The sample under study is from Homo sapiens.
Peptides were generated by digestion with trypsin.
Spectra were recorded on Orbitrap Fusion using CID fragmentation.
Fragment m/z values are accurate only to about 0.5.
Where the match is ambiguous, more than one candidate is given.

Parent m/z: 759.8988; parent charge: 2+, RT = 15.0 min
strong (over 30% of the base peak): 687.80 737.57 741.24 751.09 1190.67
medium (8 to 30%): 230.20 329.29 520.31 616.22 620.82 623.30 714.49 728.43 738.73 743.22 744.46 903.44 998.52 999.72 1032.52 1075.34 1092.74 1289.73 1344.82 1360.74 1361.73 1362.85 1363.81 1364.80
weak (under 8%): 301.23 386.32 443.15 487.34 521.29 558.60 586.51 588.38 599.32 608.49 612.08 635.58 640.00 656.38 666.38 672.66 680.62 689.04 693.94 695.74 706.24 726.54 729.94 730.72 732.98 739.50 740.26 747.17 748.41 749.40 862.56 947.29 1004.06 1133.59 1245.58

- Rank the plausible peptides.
  [+229.1629]-VGTEC[+57.0215]GNQK[+42.0106]VR
Confidence: 0.99

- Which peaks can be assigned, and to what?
  a_1 (301.23); b_1 (329.29); b_2 (386.32); b_3 (487.34); a_4 (588.38); b_4 (616.22); b_9++ (623.30); y_6 (743.22); parent-H2O++ (751.09); y_7 (903.44); b_7 (947.29); y_8 (1032.52); b_8 (1075.34); y_9 (1133.59); y_10 (1190.67); b_9 (1245.58); b_10 (1344.82)